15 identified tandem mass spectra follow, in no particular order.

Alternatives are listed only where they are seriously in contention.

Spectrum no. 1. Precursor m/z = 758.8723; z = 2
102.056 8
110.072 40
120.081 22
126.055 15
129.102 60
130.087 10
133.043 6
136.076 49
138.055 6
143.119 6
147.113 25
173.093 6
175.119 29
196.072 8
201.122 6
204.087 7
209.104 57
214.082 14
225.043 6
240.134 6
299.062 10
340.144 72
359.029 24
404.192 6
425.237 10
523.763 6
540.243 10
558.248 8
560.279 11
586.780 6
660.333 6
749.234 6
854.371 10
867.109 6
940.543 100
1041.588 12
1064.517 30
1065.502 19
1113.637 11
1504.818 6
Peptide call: AHMLPLTNC[Carbamidomethyl]AFNK
Confidence in the match: probable
Error: -1.7 ppm | Source protein: Dynein assembly factor with WD repeat domains 1 (Tb08.29H22.320, Q57W14) | Residues: 93-105 | Order taken from the database: A1-H2, P5-N12
Ion assignments:
102.056 8 n/a
110.072 40 imm. H
120.081 22 imm. F
126.055 15 n/a
129.102 60 y1-H2O
130.087 10 y1-NH3
133.043 6 imm. C(cam)
136.076 49 n/a
138.055 6 n/a
143.119 6 n/a
147.113 25 y1
173.093 6 n/a
175.119 29 n/a
196.072 8 n/a
201.122 6 n/a
204.087 7 n/a
209.104 57 b2
214.082 14 n/a
225.043 6 n/a
240.134 6 n/a
299.062 10 n/a
340.144 72 b3
359.029 24 n/a
404.192 6 n/a
425.237 10 n/a
523.763 6 y9-H2O++
540.243 10 n/a
558.248 8 n/a
560.279 11 n/a
586.780 6 n/a
660.333 6 n/a
749.234 6 n/a
854.371 10 n/a
867.109 6 n/a
940.543 100 n/a
1041.588 12 n/a
1064.517 30 y9
1065.502 19 n/a
1113.637 11 n/a
1504.818 6 n/a

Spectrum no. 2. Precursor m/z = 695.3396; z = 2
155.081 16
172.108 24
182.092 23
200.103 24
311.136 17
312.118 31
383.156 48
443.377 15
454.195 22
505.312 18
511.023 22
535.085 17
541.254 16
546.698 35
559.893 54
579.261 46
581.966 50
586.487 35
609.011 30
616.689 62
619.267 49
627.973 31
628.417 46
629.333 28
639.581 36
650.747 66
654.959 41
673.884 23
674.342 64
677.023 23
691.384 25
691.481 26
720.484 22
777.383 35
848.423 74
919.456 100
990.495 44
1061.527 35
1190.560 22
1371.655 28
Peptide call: QAEAAAASQTANTR
Confidence in the match: probable
Error: +0.2 ppm | Source protein: SRP19 protein (Tb10.61.2700, Q388I9) | Residues: 137-150 | Order taken from the database: Q1-A2, S8-R14
Ion assignments:
155.081 16 n/a
172.108 24 a2
182.092 23 b2-H2O
200.103 24 b2
311.136 17 b3-H2O
312.118 31 b3-NH3
383.156 48 b4-NH3
443.377 15 n/a
454.195 22 b5-NH3
505.312 18 n/a
511.023 22 n/a
535.085 17 n/a
541.254 16 n/a
546.698 35 n/a
559.893 54 n/a
579.261 46 n/a
581.966 50 n/a
586.487 35 n/a
609.011 30 n/a
616.689 62 n/a
619.267 49 n/a
627.973 31 n/a
628.417 46 n/a
629.333 28 n/a
639.581 36 n/a
650.747 66 n/a
654.959 41 n/a
673.884 23 n/a
674.342 64 n/a
677.023 23 n/a
691.384 25 n/a
691.481 26 n/a
720.484 22 n/a
777.383 35 y7
848.423 74 y8
919.456 100 y9
990.495 44 y10
1061.527 35 y11
1190.560 22 y12
1371.655 28 n/a

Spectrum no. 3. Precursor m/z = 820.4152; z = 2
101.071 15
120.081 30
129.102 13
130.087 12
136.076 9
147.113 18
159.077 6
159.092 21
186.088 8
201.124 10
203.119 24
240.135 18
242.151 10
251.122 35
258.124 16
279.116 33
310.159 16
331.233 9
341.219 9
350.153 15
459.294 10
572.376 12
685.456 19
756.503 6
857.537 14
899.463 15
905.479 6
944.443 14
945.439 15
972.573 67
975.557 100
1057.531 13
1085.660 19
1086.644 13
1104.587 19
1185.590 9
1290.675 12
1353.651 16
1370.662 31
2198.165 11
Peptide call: FMAWEPSFIAAIEK
Confidence in the match: probable
Error: +2.6 ppm | Source protein: Multidrug resistance protein A (Tb08.26N11.730, Q581W6) | Residues: 450-463 | Order taken from the database: F1-M2, P6-E13
Ion assignments:
101.071 15 n/a
120.081 30 imm. F
129.102 13 y1-H2O
130.087 12 y1-NH3
136.076 9 n/a
147.113 18 y1
159.077 6 n/a
159.092 21 imm. W
186.088 8 n/a
201.124 10 n/a
203.119 24 n/a
240.135 18 n/a
242.151 10 n/a
251.122 35 a2
258.124 16 n/a
279.116 33 b2
310.159 16 n/a
331.233 9 n/a
341.219 9 n/a
350.153 15 b3
459.294 10 n/a
572.376 12 n/a
685.456 19 n/a
756.503 6 n/a
857.537 14 n/a
899.463 15 n/a
905.479 6 n/a
944.443 14 n/a
945.439 15 n/a
972.573 67 n/a
975.557 100 y9
1057.531 13 n/a
1085.660 19 n/a
1086.644 13 n/a
1104.587 19 y10
1185.590 9 n/a
1290.675 12 y11
1353.651 16 n/a
1370.662 31 n/a
2198.165 11 n/a

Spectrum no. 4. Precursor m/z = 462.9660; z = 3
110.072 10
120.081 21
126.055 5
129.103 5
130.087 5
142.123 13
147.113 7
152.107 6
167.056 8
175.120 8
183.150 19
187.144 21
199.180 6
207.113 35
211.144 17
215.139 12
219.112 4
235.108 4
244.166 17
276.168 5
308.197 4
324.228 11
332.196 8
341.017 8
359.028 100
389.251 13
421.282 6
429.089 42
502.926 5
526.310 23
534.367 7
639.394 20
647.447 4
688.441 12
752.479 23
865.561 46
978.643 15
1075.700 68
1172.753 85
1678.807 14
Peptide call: LTPPILILHLTR
Confidence in the match: secure
Error: +0.2 ppm | Source protein: ubiquitinyl hydrolase 1 (Tb09.211.4910, Q38D19) | Residues: 350-361 | Order taken from the database: L1-T2
Ion assignments:
110.072 10 imm. H
120.081 21 n/a
126.055 5 n/a
129.103 5 n/a
130.087 5 n/a
142.123 13 n/a
147.113 7 n/a
152.107 6 n/a
167.056 8 n/a
175.120 8 y1
183.150 19 PI-CO internal
187.144 21 a2
199.180 6 n/a
207.113 35 n/a
211.144 17 PI internal
215.139 12 b2
219.112 4 n/a
235.108 4 n/a
244.166 17 n/a
276.168 5 y2
308.197 4 PPI internal
324.228 11 PIL internal
332.196 8 n/a
341.017 8 n/a
359.028 100 n/a
389.251 13 y3
421.282 6 PPIL internal
429.089 42 n/a
502.926 5 n/a
526.310 23 y4
534.367 7 PPILI internal
639.394 20 y5
647.447 4 PPILIL internal
688.441 12 n/a
752.479 23 y6
865.561 46 y7
978.643 15 y8
1075.700 68 y9
1172.753 85 y10
1678.807 14 n/a

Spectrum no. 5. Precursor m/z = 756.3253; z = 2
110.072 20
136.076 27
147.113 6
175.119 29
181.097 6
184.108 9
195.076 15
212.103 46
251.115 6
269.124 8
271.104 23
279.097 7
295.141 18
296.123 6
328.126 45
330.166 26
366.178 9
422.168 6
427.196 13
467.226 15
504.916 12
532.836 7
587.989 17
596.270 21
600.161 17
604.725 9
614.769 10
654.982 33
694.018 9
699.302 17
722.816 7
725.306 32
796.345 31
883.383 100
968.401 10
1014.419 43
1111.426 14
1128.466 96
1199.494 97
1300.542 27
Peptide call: NPTANMSAEEYER
Confidence in the match: secure
Error: +0.1 ppm | Source protein: Cyclic nucleotide-binding domain-containing protein (Tb03.48K5.800, Q582N5) | Residues: 1385-1397 | Order taken from the database: Y11-E12
Ion assignments:
110.072 20 n/a
136.076 27 imm. Y
147.113 6 n/a
175.119 29 y1
181.097 6 n/a
184.108 9 a2
195.076 15 b2-NH3
212.103 46 b2
251.115 6 n/a
269.124 8 n/a
271.104 23 n/a
279.097 7 n/a
295.141 18 b3-H2O
296.123 6 b3-NH3
328.126 45 n/a
330.166 26 n/a
366.178 9 b4-H2O
422.168 6 n/a
427.196 13 n/a
467.226 15 y3
504.916 12 n/a
532.836 7 n/a
587.989 17 n/a
596.270 21 y4
600.161 17 n/a
604.725 9 n/a
614.769 10 n/a
654.982 33 n/a
694.018 9 n/a
699.302 17 y12++
722.816 7 n/a
725.306 32 y5
796.345 31 y6
883.383 100 y7
968.401 10 n/a
1014.419 43 y8
1111.426 14 y9-NH3
1128.466 96 y9
1199.494 97 y10
1300.542 27 y11

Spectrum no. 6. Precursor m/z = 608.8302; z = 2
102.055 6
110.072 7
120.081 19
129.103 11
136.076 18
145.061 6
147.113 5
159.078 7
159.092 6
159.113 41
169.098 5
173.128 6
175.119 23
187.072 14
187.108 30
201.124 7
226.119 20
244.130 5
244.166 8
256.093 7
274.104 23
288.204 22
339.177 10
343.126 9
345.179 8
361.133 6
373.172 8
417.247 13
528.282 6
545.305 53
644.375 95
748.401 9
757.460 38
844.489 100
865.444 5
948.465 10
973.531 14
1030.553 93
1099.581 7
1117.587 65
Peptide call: VSGESIVQELR
Confidence in the match: secure
Error: -0.1 ppm | Source protein: Uncharacterized protein (Tb07.22O10.860, Q57XK9) | Residues: 477-487 | Order taken from the database: none
Ion assignments:
102.055 6 imm. E
110.072 7 n/a
120.081 19 n/a
129.103 11 n/a
136.076 18 n/a
145.061 6 SG internal
147.113 5 n/a
159.078 7 GE-CO internal
159.092 6 n/a
159.113 41 a2
169.098 5 b2-H2O
173.128 6 SI-CO internal
175.119 23 y1
187.072 14 GE internal
187.108 30 b2
201.124 7 SI internal
226.119 20 b3-H2O
244.130 5 b3
244.166 8 n/a
256.093 7 SGE-H2O internal
274.104 23 SGE internal
288.204 22 y2
339.177 10 n/a
343.126 9 n/a
345.179 8 a4
361.133 6 SGES internal
373.172 8 b4
417.247 13 y3
528.282 6 y4-NH3
545.305 53 y4
644.375 95 y5
748.401 9 n/a
757.460 38 y6
844.489 100 y7
865.444 5 n/a
948.465 10 n/a
973.531 14 y8
1030.553 93 y9
1099.581 7 y10-H2O
1117.587 65 y10

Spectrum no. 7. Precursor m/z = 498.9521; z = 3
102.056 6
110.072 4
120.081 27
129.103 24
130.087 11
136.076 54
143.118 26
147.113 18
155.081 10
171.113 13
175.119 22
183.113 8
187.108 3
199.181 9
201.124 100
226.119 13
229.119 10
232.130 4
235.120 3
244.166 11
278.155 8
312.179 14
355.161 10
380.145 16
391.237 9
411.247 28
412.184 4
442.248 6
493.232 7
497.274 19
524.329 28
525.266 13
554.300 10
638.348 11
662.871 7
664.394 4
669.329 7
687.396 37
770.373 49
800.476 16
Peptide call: VAPGAEGLLYLVHR
Confidence in the match: secure
Error: -0.7 ppm | Source protein: Uncharacterized protein (Tb11.01.1540, Q383V1) | Residues: 462-475 | Order taken from the database: V1-A2, P3-E6, G7-L8
Ion assignments:
102.056 6 imm. E
110.072 4 imm. H
120.081 27 n/a
129.103 24 n/a
130.087 11 n/a
136.076 54 imm. Y
143.118 26 a2
147.113 18 n/a
155.081 10 n/a
171.113 13 b2
175.119 22 y1
183.113 8 n/a
187.108 3 n/a
199.181 9 n/a
201.124 100 n/a
226.119 13 APG internal
229.119 10 n/a
232.130 4 n/a
235.120 3 n/a
244.166 11 n/a
278.155 8 n/a
312.179 14 y2
355.161 10 PGAE internal
380.145 16 n/a
391.237 9 n/a
411.247 28 y3
412.184 4 PGAEG internal
442.248 6 y12+++
493.232 7 n/a
497.274 19 a6
524.329 28 y4
525.266 13 b6
554.300 10 n/a
638.348 11 n/a
662.871 7 y12++
664.394 4 n/a
669.329 7 n/a
687.396 37 y5
770.373 49 n/a
800.476 16 y6

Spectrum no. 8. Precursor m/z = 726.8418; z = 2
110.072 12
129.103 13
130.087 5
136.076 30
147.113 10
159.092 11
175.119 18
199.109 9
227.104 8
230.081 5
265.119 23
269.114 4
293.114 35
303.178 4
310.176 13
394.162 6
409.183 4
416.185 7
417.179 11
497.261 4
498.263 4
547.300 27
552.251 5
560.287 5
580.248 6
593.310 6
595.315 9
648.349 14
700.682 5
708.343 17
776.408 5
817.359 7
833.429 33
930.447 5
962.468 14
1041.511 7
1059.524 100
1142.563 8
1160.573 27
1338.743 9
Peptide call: YETPEGQTPGAFR
Confidence in the match: secure
Error: +0.6 ppm | Source protein: Ubiquitin-like 1-activating enzyme E1A (Tb09.211.3610, Q38DE8) | Residues: 264-276 | Order taken from the database: Y1-E2, P9-F12
Ion assignments:
110.072 12 n/a
129.103 13 n/a
130.087 5 n/a
136.076 30 imm. Y
147.113 10 n/a
159.092 11 n/a
175.119 18 y1
199.109 9 TP internal
227.104 8 PE internal
230.081 5 n/a
265.119 23 a2
269.114 4 n/a
293.114 35 b2
303.178 4 n/a
310.176 13 n/a
394.162 6 b3
409.183 4 n/a
416.185 7 n/a
417.179 11 n/a
497.261 4 n/a
498.263 4 n/a
547.300 27 y5
552.251 5 n/a
560.287 5 n/a
580.248 6 n/a
593.310 6 n/a
595.315 9 n/a
648.349 14 y6
700.682 5 n/a
708.343 17 n/a
776.408 5 y7
817.359 7 n/a
833.429 33 y8
930.447 5 n/a
962.468 14 y9
1041.511 7 y10-H2O
1059.524 100 y10
1142.563 8 y11-H2O
1160.573 27 y11
1338.743 9 n/a

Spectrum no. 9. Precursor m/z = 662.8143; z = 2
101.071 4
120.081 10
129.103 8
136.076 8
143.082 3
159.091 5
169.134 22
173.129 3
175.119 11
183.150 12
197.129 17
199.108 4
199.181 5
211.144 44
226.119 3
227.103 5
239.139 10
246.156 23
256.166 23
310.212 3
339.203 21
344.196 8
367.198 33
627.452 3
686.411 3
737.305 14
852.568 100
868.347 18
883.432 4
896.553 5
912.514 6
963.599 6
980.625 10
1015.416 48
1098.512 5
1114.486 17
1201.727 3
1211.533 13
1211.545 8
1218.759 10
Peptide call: IPVFMMNMDAR
Confidence in the match: secure
Error: +0.2 ppm | Source protein: Paraflagellar rod component (Tb10.6k15.0140, Q389W3) | Residues: 24-34 | Order taken from the database: M6-D9
Ion assignments:
101.071 4 n/a
120.081 10 imm. F
129.103 8 n/a
136.076 8 n/a
143.082 3 n/a
159.091 5 n/a
169.134 22 n/a
173.129 3 n/a
175.119 11 y1
183.150 12 a2
197.129 17 n/a
199.108 4 n/a
199.181 5 n/a
211.144 44 b2
226.119 3 n/a
227.103 5 n/a
239.139 10 n/a
246.156 23 y2
256.166 23 n/a
310.212 3 b3
339.203 21 n/a
344.196 8 PVF internal
367.198 33 n/a
627.452 3 n/a
686.411 3 n/a
737.305 14 y6
852.568 100 n/a
868.347 18 y7
883.432 4 n/a
896.553 5 n/a
912.514 6 n/a
963.599 6 n/a
980.625 10 n/a
1015.416 48 y8
1098.512 5 n/a
1114.486 17 y9
1201.727 3 n/a
1211.533 13 y10
1211.545 8 n/a
1218.759 10 n/a

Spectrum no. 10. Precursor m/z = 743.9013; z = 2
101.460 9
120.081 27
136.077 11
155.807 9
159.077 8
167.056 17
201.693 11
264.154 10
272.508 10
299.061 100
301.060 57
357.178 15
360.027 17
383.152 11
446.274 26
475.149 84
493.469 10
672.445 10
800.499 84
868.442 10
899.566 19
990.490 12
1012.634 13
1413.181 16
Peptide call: [Gln->pyro-Glu]-QTDM[Oxidation]LVQLLSAIR
Confidence in the match: probable
Error: +1.3 ppm | Source protein: Probable 26S proteasome regulatory subunit rpn-6.2 (25N14.45, Q586L6) | Residues: 63-75 | Order taken from the database: Q1-M4, S10-R13
Ion assignments:
101.460 9 n/a
120.081 27 n/a
136.077 11 n/a
155.807 9 n/a
159.077 8 n/a
167.056 17 n/a
201.693 11 n/a
264.154 10 n/a
272.508 10 n/a
299.061 100 n/a
301.060 57 n/a
357.178 15 n/a
360.027 17 n/a
383.152 11 n/a
446.274 26 y4
475.149 84 b4
493.469 10 n/a
672.445 10 y6
800.499 84 y7
868.442 10 n/a
899.566 19 y8
990.490 12 n/a
1012.634 13 n/a
1413.181 16 n/a

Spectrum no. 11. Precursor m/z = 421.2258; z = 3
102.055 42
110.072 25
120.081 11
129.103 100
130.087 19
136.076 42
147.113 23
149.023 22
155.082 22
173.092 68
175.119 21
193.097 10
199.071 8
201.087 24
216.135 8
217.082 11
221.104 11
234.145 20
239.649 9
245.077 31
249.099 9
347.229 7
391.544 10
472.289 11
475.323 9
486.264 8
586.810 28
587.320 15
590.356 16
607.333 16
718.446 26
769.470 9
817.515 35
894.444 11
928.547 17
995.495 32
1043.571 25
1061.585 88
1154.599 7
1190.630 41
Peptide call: AEDEVKDKLSK
Confidence in the match: secure
Error: -0.5 ppm | Source protein: Microtubule-associated protein (Tb11.01.3805, Q382Y3) | Residues: 65-75 | Order taken from the database: D3-E4
Ion assignments:
102.055 42 imm. E
110.072 25 n/a
120.081 11 n/a
129.103 100 y1-H2O
130.087 19 y1-NH3
136.076 42 n/a
147.113 23 y1
149.023 22 n/a
155.082 22 n/a
173.092 68 a2
175.119 21 n/a
193.097 10 n/a
199.071 8 n/a
201.087 24 b2
216.135 8 y2-H2O
217.082 11 ED-CO internal
221.104 11 n/a
234.145 20 y2
239.649 9 n/a
245.077 31 ED internal
249.099 9 n/a
347.229 7 y3
391.544 10 n/a
472.289 11 n/a
475.323 9 y4
486.264 8 n/a
586.810 28 y10-H2O++
587.320 15 n/a
590.356 16 y5
607.333 16 n/a
718.446 26 y6
769.470 9 n/a
817.515 35 y7
894.444 11 n/a
928.547 17 y8-H2O
995.495 32 n/a
1043.571 25 y9-H2O
1061.585 88 y9
1154.599 7 n/a
1190.630 41 y10

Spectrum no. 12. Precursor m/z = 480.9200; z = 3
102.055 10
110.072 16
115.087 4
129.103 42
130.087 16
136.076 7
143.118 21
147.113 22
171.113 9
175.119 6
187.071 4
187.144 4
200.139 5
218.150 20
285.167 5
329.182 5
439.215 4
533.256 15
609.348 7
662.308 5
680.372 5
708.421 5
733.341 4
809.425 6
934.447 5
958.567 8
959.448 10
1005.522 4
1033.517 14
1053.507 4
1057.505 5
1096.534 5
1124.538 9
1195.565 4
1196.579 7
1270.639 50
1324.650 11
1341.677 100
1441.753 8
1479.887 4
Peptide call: VAGRPINAEGEEAK
Confidence in the match: secure
Error: +0.9 ppm | Source protein: Eukaryotic translation initiation factor 4E type 6 (Tb07.43M14.20, Q57V43) | Residues: 173-186 | Order taken from the database: G3-N7, A8-E9, G10-E12
Ion assignments:
102.055 10 imm. E
110.072 16 n/a
115.087 4 n/a
129.103 42 y1-H2O
130.087 16 y1-NH3
136.076 7 n/a
143.118 21 a2
147.113 22 y1
171.113 9 b2
175.119 6 n/a
187.071 4 EG internal
187.144 4 n/a
200.139 5 a3
218.150 20 y2
285.167 5 AGR internal
329.182 5 y3-H2O
439.215 4 n/a
533.256 15 y5
609.348 7 n/a
662.308 5 n/a
680.372 5 n/a
708.421 5 b7
733.341 4 y7
809.425 6 n/a
934.447 5 n/a
958.567 8 n/a
959.448 10 n/a
1005.522 4 n/a
1033.517 14 n/a
1053.507 4 n/a
1057.505 5 n/a
1096.534 5 n/a
1124.538 9 n/a
1195.565 4 n/a
1196.579 7 n/a
1270.639 50 y12
1324.650 11 y13-NH3
1341.677 100 y13
1441.753 8 n/a
1479.887 4 n/a

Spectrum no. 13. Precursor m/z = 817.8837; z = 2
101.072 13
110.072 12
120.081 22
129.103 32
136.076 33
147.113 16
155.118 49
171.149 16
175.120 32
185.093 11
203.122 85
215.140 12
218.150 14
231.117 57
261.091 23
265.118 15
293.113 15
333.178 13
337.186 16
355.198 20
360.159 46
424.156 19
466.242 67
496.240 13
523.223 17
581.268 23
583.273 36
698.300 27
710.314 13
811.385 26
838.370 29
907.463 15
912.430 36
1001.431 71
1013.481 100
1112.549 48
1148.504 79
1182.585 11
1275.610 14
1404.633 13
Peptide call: VMEYVTTLDSYDAK
Confidence in the match: secure
Error: -1.0 ppm | Source protein: Clathrin heavy chain (Tb10.70.0830, Q38B01) | Residues: 1054-1067 | Order taken from the database: V1-M2
Ion assignments:
101.072 13 n/a
110.072 12 n/a
120.081 22 n/a
129.103 32 y1-H2O
136.076 33 imm. Y
147.113 16 y1
155.118 49 n/a
171.149 16 n/a
175.120 32 n/a
185.093 11 n/a
203.122 85 a2
215.140 12 TL internal
218.150 14 y2
231.117 57 b2
261.091 23 ME internal
265.118 15 EY-CO internal
293.113 15 EY internal
333.178 13 y3
337.186 16 n/a
355.198 20 n/a
360.159 46 b3
424.156 19 MEY internal
466.242 67 n/a
496.240 13 y4
523.223 17 b4
581.268 23 n/a
583.273 36 y5
698.300 27 y6
710.314 13 n/a
811.385 26 y7
838.370 29 n/a
907.463 15 n/a
912.430 36 y8
1001.431 71 n/a
1013.481 100 y9
1112.549 48 y10
1148.504 79 n/a
1182.585 11 n/a
1275.610 14 y11
1404.633 13 n/a

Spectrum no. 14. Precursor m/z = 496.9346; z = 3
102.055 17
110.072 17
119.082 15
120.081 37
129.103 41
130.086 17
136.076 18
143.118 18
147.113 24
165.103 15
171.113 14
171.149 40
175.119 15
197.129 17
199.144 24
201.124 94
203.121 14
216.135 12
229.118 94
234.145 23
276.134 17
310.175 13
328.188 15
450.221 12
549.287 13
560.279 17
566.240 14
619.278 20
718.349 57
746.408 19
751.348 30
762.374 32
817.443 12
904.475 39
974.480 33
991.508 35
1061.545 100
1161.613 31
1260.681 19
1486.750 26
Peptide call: VEVVASSASKPDATK
Confidence in the match: secure
Error: -0.8 ppm | Source protein: LolA-like domain-containing protein (Tb09.v1.0650, Q38DP0) | Residues: 41-55 | Order taken from the database: V1-E2, V4-A5, S9-T14
Ion assignments:
102.055 17 imm. E
110.072 17 n/a
119.082 15 n/a
120.081 37 n/a
129.103 41 y1-H2O
130.086 17 y1-NH3
136.076 18 n/a
143.118 18 n/a
147.113 24 y1
165.103 15 n/a
171.113 14 n/a
171.149 40 n/a
175.119 15 n/a
197.129 17 n/a
199.144 24 n/a
201.124 94 a2
203.121 14 n/a
216.135 12 n/a
229.118 94 b2
234.145 23 n/a
276.134 17 n/a
310.175 13 b3-H2O
328.188 15 b3
450.221 12 n/a
549.287 13 n/a
560.279 17 n/a
566.240 14 n/a
619.278 20 n/a
718.349 57 n/a
746.408 19 y7
751.348 30 n/a
762.374 32 n/a
817.443 12 y8
904.475 39 y9
974.480 33 y10-NH3
991.508 35 y10
1061.545 100 n/a
1161.613 31 y12
1260.681 19 y13
1486.750 26 n/a

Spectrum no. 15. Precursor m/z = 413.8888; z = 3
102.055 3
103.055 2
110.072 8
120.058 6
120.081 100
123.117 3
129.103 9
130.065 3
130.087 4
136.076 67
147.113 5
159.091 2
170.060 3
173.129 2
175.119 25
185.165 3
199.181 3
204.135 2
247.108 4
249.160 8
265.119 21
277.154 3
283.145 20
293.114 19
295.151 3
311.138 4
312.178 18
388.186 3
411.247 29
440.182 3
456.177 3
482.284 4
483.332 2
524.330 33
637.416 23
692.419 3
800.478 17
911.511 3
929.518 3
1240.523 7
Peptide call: FYEYLLVHR
Confidence in the match: secure
Error: -0.2 ppm | Source protein: ATP synthase subunit alpha, mitochondrial (Tb427.07.7420, Q9GS23) | Residues: 495-503 | Order taken from the database: F1-Y2
Ion assignments:
102.055 3 imm. E
103.055 2 n/a
110.072 8 imm. H
120.058 6 n/a
120.081 100 imm. F
123.117 3 n/a
129.103 9 n/a
130.065 3 n/a
130.087 4 n/a
136.076 67 imm. Y
147.113 5 n/a
159.091 2 n/a
170.060 3 n/a
173.129 2 n/a
175.119 25 y1
185.165 3 n/a
199.181 3 n/a
204.135 2 n/a
247.108 4 n/a
249.160 8 YL-CO internal
265.119 21 YE-CO internal
277.154 3 YL internal
283.145 20 a2
293.114 19 YE internal
295.151 3 y2-NH3
311.138 4 b2
312.178 18 y2
388.186 3 n/a
411.247 29 y3
440.182 3 b3
456.177 3 YEY internal
482.284 4 n/a
483.332 2 n/a
524.330 33 y4
637.416 23 y5
692.419 3 n/a
800.478 17 y6
911.511 3 y7-H2O
929.518 3 y7
1240.523 7 n/a

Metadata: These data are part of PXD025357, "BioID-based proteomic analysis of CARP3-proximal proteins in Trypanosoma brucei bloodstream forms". Taxonomy: Trypanosoma brucei. The study asks which proteins lie close to the flagellar tip protein CARP3, which is needed for social motility and tsetse fly salivary gland colonization in Trypanosoma brucei. Enzyme: trypsin. Measurements were performed with Q Exactive as the instrument. Where isotope peaks gave a fragment's charge, it was converted to its singly charged m/z.